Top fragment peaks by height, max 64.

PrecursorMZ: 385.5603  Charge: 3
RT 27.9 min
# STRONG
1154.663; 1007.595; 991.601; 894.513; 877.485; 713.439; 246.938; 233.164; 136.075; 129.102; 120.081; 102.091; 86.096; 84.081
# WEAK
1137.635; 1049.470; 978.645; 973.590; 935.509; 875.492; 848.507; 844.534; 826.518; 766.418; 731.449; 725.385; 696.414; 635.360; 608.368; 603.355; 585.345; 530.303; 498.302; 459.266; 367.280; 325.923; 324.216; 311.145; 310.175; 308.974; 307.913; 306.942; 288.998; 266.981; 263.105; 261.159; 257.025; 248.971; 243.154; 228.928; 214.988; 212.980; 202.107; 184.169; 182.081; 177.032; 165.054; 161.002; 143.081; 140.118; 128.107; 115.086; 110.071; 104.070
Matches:
* FIKQRTAKY (prob. 99%)
Elemental formula: C54H87N15O13
Calculated monoisotopic mass: 1153.6608 Da
Mass error: -1.5 ppm
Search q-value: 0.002
Protein: CREB-binding protein (CREBBP, Q92793)
Protein positions: 2100-2108
Residues whose order the peaks leave open: Q4-A7
Interpreted peaks:
- y_7+, 894.513
- prec+, 1154.663
- imm(F), 120.081
- a_2+, 233.164
- imm(Y), 136.075
- y_8+, 1007.595
- imm(L/I), 86.096
- imm(K-NH3), 84.081
- y_7-NH3+, 877.485
- y_1+, 182.081
- y_6+, 766.418
- b_8+, 973.590
- b_2+, 261.159
- y_2+, 310.175

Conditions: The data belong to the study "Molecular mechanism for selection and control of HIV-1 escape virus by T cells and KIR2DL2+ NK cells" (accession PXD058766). Species listed for the study: Homo sapiens and Human immunodeficiency virus 1. Sample conditions: strain: CD4.221-C*12:02; material: B lymphoblastoid cells; treatment: HIV-1 NL4-3 infection; genotype: virus wild type; time: 3 days post infection; extract: HLA class I peptides (W6/32 immunoprecipitation); fraction: odd fraction pool. Undigested sample; no protease applied. Measurements were performed with Q Exactive HF as the instrument.